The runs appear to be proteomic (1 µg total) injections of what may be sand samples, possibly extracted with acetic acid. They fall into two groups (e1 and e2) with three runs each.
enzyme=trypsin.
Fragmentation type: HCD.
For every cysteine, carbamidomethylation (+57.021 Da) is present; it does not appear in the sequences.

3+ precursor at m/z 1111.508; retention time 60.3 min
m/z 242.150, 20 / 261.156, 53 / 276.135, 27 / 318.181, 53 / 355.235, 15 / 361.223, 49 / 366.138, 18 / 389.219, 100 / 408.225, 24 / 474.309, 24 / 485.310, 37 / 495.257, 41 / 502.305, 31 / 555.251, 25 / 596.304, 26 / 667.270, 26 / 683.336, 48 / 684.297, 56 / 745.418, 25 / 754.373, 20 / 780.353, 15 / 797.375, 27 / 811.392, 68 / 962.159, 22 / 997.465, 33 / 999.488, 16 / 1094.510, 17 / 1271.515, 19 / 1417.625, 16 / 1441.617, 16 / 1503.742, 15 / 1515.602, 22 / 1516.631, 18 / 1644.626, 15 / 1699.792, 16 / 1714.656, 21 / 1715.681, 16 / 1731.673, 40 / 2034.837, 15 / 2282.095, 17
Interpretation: IFGAIPQSNQEIGFVSEDECNGEGASTSFNK
Match confidence: 99%
Mods: only the fixed ones; Share of listed intensity explained: 64%; Backbone bonds with an ion: 13 of 30; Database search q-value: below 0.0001; Precursor neutral mass: 3331.502 Da; Stretches of unproven order: I1-G3, P6-I12, G13-V15, S16-E17, D18-N21, G22-E23, F29-K31
Peak identities:
m/z 242.150, 20 int GAI / 261.156, 53 unassigned / 276.135, 27 int FGA / 318.181, 53 b3 / 355.235, 15 unassigned / 361.223, 49 a4 / 366.138, 18 unassigned / 389.219, 100 b4 / 408.225, 24 y3 / 474.309, 24 a5 / 485.310, 37 unassigned / 495.257, 41 y4 / 502.305, 31 b5 / 555.251, 25 int PQSNQ / 596.304, 26 y5 / 667.270, 26 unassigned / 683.336, 48 y6 / 684.297, 56 int PQSNQE / 745.418, 25 unassigned / 754.373, 20 y7 / 780.353, 15 unassigned / 797.375, 27 unassigned / 811.392, 68 y8 / 962.159, 22 unassigned / 997.465, 33 y10 / 999.488, 16 unassigned / 1094.510, 17 unassigned / 1271.515, 19 unassigned / 1417.625, 16 unassigned / 1441.617, 16 unassigned / 1503.742, 15 unassigned / 1515.602, 22 y14 / 1516.631, 18 unassigned / 1644.626, 15 unassigned / 1699.792, 16 unassigned / 1714.656, 21 y16-17 / 1715.681, 16 unassigned / 1731.673, 40 y16 / 2034.837, 15 y19 / 2282.095, 17 unassigned